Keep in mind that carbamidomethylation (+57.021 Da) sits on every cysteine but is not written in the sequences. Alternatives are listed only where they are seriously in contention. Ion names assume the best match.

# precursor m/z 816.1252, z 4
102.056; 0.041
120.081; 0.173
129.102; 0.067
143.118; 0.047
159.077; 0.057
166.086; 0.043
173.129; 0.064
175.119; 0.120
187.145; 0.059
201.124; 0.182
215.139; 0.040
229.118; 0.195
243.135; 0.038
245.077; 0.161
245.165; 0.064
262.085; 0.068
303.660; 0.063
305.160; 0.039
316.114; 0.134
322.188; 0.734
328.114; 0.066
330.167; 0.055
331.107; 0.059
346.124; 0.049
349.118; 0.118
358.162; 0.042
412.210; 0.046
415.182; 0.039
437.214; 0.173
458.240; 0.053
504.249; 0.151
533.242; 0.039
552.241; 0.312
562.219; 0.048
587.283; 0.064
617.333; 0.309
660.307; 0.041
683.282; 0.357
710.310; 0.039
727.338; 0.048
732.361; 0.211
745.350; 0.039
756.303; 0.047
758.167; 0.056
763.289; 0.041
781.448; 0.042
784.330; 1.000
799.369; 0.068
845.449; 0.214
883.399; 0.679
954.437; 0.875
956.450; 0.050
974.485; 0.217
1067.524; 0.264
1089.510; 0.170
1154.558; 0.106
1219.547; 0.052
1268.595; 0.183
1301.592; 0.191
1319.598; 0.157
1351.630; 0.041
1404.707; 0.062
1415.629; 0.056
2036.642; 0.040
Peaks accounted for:
| m/z | ion |
|---|---|
| 175.119 | y1 +R |
| 322.188 | y2 +F |
| 437.214 | y3 +D |
| 552.241 | y4 +D |
| 683.282 | y5 +M |
| 784.330 | y6 +T |
| 883.399 | y7 +V |
| 954.437 | y8 +A |
| 1067.524 | y9 +L |
| 1154.558 | y10 +S |
| 1268.595 | y11 +N |
| 1415.629 | y12 +M[Oxidation] |
| 504.249 | b4 |
| 617.333 | b5 +I |
| 732.361 | b6 +D |
| 845.449 | b7 +L |
| 974.485 | b8 +E |
| 1089.510 | b9 +D |
| 1319.598 | b11 +ET |
| 660.307 | b11++ |
| 305.160 | y2-NH3 |
| 1351.630 | y12-CH4SO |
| 781.448 | b7-CH4SO |
| 1301.592 | b11-H2O |
| 173.129 | int. SL-CO |
| 187.145 | int. TI-CO |
| 201.124 | int. SL |
| 215.139 | int. TI |
| 229.118 | int. DL |
| 243.135 | int. LE |
| 245.077 | int. ED |
| 262.085 | int. M[Oxidation]N |
| 316.114 | int. DAE |
| 328.114 | int. DET-H2O |
| 330.167 | int. TID |
| 331.107 | int. M[Oxidation]NS-H2O |
| 346.124 | int. DET |
| 349.118 | int. M[Oxidation]NS |
| 358.162 | int. DLE |
| 415.182 | int. DAEV |
| 102.056 | imm. E |
| 120.081 | imm. F |
Hits:
* KM[Oxidation]DLIDLEDETIDAEVM[Oxidation]NSLAVTMDDFR (99%)
Molecular formula: C136H221N33O53S3
Explained intensity: 88%
Cleavages seen: 19 of 27
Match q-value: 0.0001
Neutral mass: 3260.472 Da
Stretches of unproven order: K1-L4, E10-T11, I12-V16

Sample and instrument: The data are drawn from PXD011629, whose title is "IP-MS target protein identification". Recorded for this sample: material: SDS-PAGE gel band of immunoprecipitate; treatment: immunoprecipitation with monoclonal antibody; extract: antibody pull-down, in-gel digest. The digestion used trypsin. Acquired with HCD fragmentation.